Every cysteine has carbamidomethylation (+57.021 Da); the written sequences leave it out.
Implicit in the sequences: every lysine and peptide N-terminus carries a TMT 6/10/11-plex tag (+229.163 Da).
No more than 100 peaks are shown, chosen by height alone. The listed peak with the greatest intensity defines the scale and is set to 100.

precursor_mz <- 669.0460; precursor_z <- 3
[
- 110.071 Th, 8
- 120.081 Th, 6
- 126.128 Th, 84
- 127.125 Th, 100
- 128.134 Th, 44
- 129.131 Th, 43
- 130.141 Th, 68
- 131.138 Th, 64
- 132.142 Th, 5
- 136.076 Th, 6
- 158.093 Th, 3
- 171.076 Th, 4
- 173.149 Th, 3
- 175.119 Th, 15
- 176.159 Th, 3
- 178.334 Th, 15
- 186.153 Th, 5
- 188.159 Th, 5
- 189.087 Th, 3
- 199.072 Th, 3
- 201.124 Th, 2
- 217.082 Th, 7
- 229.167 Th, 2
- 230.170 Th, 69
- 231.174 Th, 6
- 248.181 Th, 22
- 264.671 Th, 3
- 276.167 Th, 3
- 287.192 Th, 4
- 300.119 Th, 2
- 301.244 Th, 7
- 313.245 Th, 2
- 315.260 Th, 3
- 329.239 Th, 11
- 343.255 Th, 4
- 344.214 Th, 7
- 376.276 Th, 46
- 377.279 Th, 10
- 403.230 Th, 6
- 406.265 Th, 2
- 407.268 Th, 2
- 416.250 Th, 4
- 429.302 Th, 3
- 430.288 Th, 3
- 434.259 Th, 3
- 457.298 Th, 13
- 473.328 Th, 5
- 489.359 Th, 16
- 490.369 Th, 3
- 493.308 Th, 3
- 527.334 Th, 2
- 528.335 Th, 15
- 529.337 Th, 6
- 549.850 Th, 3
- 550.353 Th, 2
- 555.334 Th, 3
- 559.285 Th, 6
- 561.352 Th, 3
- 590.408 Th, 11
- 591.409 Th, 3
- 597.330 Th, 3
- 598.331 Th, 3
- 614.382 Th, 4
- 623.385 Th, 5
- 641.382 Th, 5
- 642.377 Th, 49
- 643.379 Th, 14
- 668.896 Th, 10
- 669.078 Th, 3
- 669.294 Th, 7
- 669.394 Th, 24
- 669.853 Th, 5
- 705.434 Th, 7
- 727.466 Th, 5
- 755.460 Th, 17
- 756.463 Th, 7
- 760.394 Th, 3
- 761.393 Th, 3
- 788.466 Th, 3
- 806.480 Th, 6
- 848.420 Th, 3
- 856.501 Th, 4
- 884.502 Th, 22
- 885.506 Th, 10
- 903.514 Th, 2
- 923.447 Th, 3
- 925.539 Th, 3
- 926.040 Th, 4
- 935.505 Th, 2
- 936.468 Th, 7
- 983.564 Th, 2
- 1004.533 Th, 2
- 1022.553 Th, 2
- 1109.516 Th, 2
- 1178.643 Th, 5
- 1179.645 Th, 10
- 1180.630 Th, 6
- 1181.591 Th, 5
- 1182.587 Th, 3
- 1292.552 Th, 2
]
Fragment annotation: y1 (376.28) | y2 (489.36) | y3 (590.41) | y4 (705.43) | y5 (806.48) | y7 (1022.55) | b1 (344.21) | b2 (457.30) | b3 (528.34) | b4 (642.38) | b5 (755.46) | b6 (884.50) | b7 (983.56) | y3-NH3(2+) (287.19) | y5-H2O (788.47) | a2 (429.30) | a4 (614.38) | a5 (727.47) | cleaved tag (230.17) | tag reporter (126.13) | tag reporter (127.13) | tag reporter (128.13) | tag reporter (129.13) | tag reporter (130.14) | tag reporter (131.14) | tag reporter iso1 (132.14) | cleaved tag iso1 (231.17) | y1 iso1 (377.28) | b3 iso1 (529.34) | y3 iso1 (591.41) | b4 iso1 (643.38) | b5 iso1 (756.46) | b6 iso1 (885.51)
Sequence: NLANIEVSETDTIK (almost certain)
PTMs: only the fixed ones | Monoisotopic mass: 2004.1145 Da | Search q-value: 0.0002 | Source protein: Titin (TTN, Q8WZ42) | Protein positions: 13395-13408 | Taxon: Homo sapiens | Precursor neutral mass: 2004.116 Da | Stretches of unproven order: S8-E9

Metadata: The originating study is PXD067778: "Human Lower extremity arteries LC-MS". The sample analysed here came from Homo sapiens. Sample conditions: material: lower extremity artery. Protease used: trypsin. Fragmentation was carried out by HCD, with TripleTOF 5600 as the instrument.